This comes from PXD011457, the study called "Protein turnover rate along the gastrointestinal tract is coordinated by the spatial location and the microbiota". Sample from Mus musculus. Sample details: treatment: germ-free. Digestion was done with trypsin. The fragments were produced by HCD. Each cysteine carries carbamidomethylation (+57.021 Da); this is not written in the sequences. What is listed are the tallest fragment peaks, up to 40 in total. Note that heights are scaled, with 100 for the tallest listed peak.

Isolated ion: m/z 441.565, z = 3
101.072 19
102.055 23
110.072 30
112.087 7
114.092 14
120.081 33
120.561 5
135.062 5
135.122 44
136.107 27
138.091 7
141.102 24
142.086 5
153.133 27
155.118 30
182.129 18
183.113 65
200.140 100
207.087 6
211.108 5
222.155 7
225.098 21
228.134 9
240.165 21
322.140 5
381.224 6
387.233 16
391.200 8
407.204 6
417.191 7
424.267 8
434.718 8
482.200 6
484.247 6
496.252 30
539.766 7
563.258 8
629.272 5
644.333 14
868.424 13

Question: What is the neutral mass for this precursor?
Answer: Multiplying (m/z − 1.00728) by 3 gives a neutral mass of 1321.673 Da.

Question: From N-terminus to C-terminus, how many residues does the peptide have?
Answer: Number of residues: 11.

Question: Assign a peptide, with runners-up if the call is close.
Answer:
1) NIQVSHQEFSK(+6.02) (0.99)

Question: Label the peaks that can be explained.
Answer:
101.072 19 Imm-Q
102.055 23 Imm-E
110.072 30 Imm-H
112.087 7 unassigned
114.092 14 unassigned
120.081 33 Imm-F
120.561 5 unassigned
135.062 5 unassigned
135.122 44 y1-H2O
136.107 27 y1-NH3
138.091 7 unassigned
141.102 24 unassigned
142.086 5 unassigned
153.133 27 y1
155.118 30 unassigned
182.129 18 unassigned
183.113 65 unassigned
200.140 100 a2
207.087 6 internal SH-H2O
211.108 5 b2-NH3
222.155 7 y2-H2O
225.098 21 internal SH
228.134 9 b2
240.165 21 y2
322.140 5 unassigned
381.224 6 unassigned
387.233 16 y3
391.200 8 y6++
407.204 6 unassigned
417.191 7 unassigned
424.267 8 unassigned
434.718 8 y7++
482.200 6 internal SHQE
484.247 6 y8++
496.252 30 unassigned
539.766 7 y9-NH3++
563.258 8 unassigned
629.272 5 unassigned
644.333 14 y5
868.424 13 y7

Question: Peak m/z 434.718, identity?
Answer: Assignment for m/z 434.718: y7++, i.e. the last 7 residues (SHQEFSK), charge 2+.

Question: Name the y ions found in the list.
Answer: y1, y2, y3, y5, y6, y7 and y8.